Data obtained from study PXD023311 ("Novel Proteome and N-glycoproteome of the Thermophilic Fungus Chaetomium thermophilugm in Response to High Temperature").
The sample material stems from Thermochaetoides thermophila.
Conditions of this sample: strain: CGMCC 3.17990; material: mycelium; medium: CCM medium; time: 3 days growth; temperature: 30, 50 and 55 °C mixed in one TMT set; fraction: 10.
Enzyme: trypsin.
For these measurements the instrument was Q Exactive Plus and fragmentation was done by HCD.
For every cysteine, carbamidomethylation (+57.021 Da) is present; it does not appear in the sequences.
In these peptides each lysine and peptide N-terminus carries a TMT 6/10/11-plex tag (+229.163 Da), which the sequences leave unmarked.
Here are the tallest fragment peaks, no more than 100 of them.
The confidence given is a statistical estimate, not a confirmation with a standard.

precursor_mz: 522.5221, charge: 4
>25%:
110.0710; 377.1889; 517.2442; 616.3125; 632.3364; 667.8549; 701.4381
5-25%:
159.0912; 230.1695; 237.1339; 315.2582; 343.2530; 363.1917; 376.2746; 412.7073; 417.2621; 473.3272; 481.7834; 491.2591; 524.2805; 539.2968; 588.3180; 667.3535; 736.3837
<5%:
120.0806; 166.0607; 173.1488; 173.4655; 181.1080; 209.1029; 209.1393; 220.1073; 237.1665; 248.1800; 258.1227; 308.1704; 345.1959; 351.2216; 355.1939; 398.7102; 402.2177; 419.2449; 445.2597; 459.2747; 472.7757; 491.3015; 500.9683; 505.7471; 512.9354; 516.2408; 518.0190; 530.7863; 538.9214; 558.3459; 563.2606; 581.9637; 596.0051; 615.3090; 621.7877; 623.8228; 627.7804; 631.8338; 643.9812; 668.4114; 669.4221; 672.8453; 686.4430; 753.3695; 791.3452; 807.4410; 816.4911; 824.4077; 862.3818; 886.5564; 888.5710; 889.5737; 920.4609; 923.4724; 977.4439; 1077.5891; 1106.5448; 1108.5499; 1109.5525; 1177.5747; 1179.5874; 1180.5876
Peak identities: 110.0710 is Imm-H, 120.0806 is Imm-F, 159.0912 is Imm-W, 181.1080 is int(HA-CO), 209.1029 is int(HA), 209.1393 is int(VH-CO), 230.1695 is tag ion, 237.1339 is int(VH), 237.1665 is y(2)++, 258.1227 is int(AW), 308.1704 is int(VHA), 345.1959 is b(1), 376.2746 is y(1), 377.1889 is b(5)++, 402.2177 is b(2), 412.7073 is b(6)++, 417.2621 is y(5)++, 472.7757 is y(6)-H2O++, 473.3272 is y(2), 481.7834 is y(6)++, 491.2591 is y(10)+++, 505.7471 is b(7)++, 517.2442 is b(3), 518.0190 is precursor-H2O++++, 524.2805 is y(11)+++, 530.7863 is y(7)-NH3++, 538.9214 is b(12)+++, 539.2968 is y(7)++, 563.2606 is b(8)++, 588.3180 is a(4), 616.3125 is b(4), 623.8228 is y(8)-NH3++, 627.7804 is b(9)++, 632.3364 is y(8)++, 667.8549 is y(9)++, 669.4221 is y(4)-NH3, 686.4430 is y(4), 736.3837 is y(10)++, 753.3695 is b(5), 816.4911 is y(5)-NH3, 824.4077 is b(6), 1077.5891 is y(7)
Matches: {"DGDVHAWDEFGRPK": 0.99}
Mods: only the fixed ones
Calculated mass: 2086.0638 Da
Share of listed intensity explained: 80%
From protein: Putative LAS seventeen-binding protein (CTHT_0044180, G0S914)
Residues: 266-279
Taxon: Chaetomium thermophilum
Residues the ladder does not order: G11-R12